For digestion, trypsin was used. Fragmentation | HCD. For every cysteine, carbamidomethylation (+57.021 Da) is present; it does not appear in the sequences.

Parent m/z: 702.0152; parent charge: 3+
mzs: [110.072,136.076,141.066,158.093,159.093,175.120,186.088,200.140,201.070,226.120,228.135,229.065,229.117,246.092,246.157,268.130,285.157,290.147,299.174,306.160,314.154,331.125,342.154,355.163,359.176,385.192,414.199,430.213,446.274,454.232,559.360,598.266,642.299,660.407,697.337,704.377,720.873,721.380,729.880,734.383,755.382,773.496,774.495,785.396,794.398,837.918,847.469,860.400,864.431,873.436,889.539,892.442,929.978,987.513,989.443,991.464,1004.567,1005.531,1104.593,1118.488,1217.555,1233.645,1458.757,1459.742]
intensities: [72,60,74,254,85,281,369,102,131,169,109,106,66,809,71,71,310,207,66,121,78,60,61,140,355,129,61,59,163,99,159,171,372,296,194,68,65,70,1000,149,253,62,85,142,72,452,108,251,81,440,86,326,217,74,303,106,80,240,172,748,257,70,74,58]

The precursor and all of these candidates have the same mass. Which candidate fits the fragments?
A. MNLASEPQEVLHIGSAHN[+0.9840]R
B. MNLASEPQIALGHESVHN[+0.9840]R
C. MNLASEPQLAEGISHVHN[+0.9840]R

MNLASEPQEVLHIGSAHN[+0.9840]R (A). b and y ions matched: 17 for A, 12 for B and 12 for C.

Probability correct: 99%
Peak labels: 175.120 y(1)+ | 290.147 y(2)+ | 642.299 y(6)+ | 755.382 y(7)+ | 892.442 y(8)+ | 1005.531 y(9)+ | 1104.593 y(10)+ | 1233.645 y(11)+ | 1458.757 y(13)+ | 729.880 y(13)++ | 794.398 y(14)++ | 837.918 y(15)++ | 873.436 y(16)++ | 929.978 y(17)++ | 246.092 b(2)+ | 359.176 b(3)+ | 430.213 b(4)+ | 158.093 y(1)-NH3+ | 987.513 y(9)-H2O+ | 720.873 y(13)-H2O++ | 785.396 y(14)-H2O++ | 864.431 y(16)-H2O++ | 229.065 b(2)-NH3+ | 342.154 b(3)-NH3+ | 200.140 int. NL-CO | 226.120 int. PQ | 228.135 int. NL | 229.117 int. EV | 299.174 int. NLA | 355.163 int. EPQ | 454.232 int. PQEV | 704.377 int. PQEVLH | 110.072 immonium H | 721.380 y(13)-H2O++ isotope